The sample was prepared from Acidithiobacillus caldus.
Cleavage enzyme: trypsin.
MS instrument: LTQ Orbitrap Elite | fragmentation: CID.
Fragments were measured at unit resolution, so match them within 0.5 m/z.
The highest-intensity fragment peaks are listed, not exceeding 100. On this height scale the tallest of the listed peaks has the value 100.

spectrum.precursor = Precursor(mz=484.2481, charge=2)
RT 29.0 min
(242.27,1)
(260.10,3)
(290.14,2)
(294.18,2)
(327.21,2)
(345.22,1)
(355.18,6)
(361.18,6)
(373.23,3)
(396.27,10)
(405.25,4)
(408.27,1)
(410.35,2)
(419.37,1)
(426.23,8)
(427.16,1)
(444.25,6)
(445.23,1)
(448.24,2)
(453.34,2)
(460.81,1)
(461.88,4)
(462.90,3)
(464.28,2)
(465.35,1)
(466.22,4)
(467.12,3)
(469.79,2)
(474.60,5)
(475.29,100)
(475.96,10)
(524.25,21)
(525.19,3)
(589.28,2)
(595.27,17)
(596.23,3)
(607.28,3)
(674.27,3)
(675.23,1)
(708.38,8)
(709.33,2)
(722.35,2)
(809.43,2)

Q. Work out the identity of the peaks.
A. y2+ +DR (290.14) | y3+ +A (361.18) | y4+ +Y (524.25) | y5+ +A (595.27) | y6+ +L (708.38) | y7+ +T (809.43) | y7++ (405.25) | b3+ +TGT (260.10) | b4+ +L (373.23) | b5+ +A (444.25) | b6+ +Y (607.28) | y7-H2O++ (396.27) | b4-H2O+ (355.18) | b5-H2O+ (426.23) | b6-H2O+ (589.28) | prec-H2O++ (475.29) | prec-NH3++ (475.96) | b5-H2O+ 13C (427.16) | b5+ 13C (445.23) | y4+ 13C (525.19) | y5+ 13C (596.23) | y6+ 13C (709.33)

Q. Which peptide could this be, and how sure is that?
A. {"TGTLAYADR": "99%"}

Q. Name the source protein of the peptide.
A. superoxide dismutase (BAE27_00465, A0A1E7YR88), residues 53 to 61 (not unique: other genes encoding it, 1).

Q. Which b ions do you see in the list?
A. b3, b4, b5 and b6.

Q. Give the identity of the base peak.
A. At m/z 475.29: prec-H2O++, corresponding to the whole peptide after loss of water.

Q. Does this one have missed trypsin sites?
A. Zero.